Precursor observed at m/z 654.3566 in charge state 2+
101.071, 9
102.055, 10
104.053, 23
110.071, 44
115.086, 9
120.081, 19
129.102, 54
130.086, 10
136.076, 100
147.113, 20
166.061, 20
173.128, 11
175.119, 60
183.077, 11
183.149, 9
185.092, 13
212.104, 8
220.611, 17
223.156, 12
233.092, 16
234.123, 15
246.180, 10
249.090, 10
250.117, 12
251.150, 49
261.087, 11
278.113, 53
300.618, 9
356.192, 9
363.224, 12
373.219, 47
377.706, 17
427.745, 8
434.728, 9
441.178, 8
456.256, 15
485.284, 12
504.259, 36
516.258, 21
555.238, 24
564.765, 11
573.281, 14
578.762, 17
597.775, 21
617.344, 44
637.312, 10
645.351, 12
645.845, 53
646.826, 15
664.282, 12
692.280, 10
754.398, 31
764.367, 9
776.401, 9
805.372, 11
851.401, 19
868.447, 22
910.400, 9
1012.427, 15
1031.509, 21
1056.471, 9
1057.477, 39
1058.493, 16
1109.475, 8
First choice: NPLEELRPSPR
Probability: 0.90
PTMs: none; Theoretical neutral mass: 1306.6993 Da; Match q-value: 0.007; Protein match: Tastin (TROAP, Q12815); Protein's organism: Homo sapiens; Order taken from the database: N1-P2, L3-E4, L6-R7, P8-P10
Marked peaks: 102.055 = imm. E, 175.119 = y1, 212.104 = b2, 363.224 = y6++, 427.745 = y7++, 456.256 = y4, 645.351 = precursor-H2O++, 645.845 = precursor-NH3++

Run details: Sampled organism(s): Homo sapiens. Sample conditions: strain: HEK293; material: cell lysate; extract: GFP-Trap affinity pull-down. Protein cleavage by trypsin. MS2 spectra: HCD, acquired on Q Exactive HF-X.